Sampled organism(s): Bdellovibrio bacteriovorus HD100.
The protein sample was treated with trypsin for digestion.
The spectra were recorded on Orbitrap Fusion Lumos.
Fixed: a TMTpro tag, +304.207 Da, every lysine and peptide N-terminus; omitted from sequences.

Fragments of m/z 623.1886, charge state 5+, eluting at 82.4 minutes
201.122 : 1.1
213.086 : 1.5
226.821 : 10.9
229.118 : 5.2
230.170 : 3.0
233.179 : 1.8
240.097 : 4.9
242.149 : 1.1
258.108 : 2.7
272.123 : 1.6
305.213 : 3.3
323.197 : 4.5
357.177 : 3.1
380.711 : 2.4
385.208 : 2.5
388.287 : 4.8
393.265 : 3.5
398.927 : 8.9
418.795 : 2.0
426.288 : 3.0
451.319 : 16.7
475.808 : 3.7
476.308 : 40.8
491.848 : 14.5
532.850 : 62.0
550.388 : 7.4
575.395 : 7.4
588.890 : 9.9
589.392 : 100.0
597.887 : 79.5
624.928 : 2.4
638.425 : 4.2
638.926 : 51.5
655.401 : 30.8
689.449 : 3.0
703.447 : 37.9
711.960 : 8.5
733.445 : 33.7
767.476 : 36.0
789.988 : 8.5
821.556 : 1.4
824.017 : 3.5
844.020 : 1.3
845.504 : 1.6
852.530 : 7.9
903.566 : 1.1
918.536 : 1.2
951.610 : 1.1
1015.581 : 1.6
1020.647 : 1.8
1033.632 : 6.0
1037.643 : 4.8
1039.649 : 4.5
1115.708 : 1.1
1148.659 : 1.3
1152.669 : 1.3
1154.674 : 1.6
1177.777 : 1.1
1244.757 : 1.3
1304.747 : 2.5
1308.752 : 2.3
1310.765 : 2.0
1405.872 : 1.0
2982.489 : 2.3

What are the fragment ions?
451.319 -> y1 +K | 550.388 -> y2 +V | 491.848 -> y3²⁺ +K | 597.887 -> y5²⁺ +PD | 398.927 -> y5³⁺ | 655.401 -> y6²⁺ +D | 733.445 -> y8²⁺ +GV | 789.988 -> y9²⁺ +L | 918.536 -> y11²⁺ +EQ | 418.795 -> b2²⁺ +VK | 951.610 -> b3 +D | 476.308 -> b3²⁺ | 532.850 -> b4²⁺ +I | 1177.777 -> b5 +I | 589.392 -> b5²⁺ | 638.926 -> b6²⁺ +V | 703.447 -> b7²⁺ +E | 767.476 -> b8²⁺ +Q | 824.017 -> b9²⁺ +L | 852.530 -> b10²⁺ +G | 845.504 -> y10-NH3²⁺ | 844.020 -> b10-NH3²⁺ | 201.122 -> int. DI-CO | 213.086 -> int. DP | 229.118 -> int. DI | 240.097 -> int. EQ-H2O | 242.149 -> int. QL | 258.108 -> int. EQ | 272.123 -> int. GVD | 357.177 -> int. VEQ | 385.208 -> int. LGVD | 305.213 -> intact tag

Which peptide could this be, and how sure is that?
VKDIIVEQLGVDPDKVK
Certainty: firm, 99%

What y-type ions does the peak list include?
y1, y2, y3, y5, y6, y8, y9 and y11.

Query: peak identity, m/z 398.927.
m/z 398.927 = y5³⁺; the last 5 residues (PDKVK), charge 3+.

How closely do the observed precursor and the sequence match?
The m/z calculates to 623.1885, so the error is +0.2 ppm.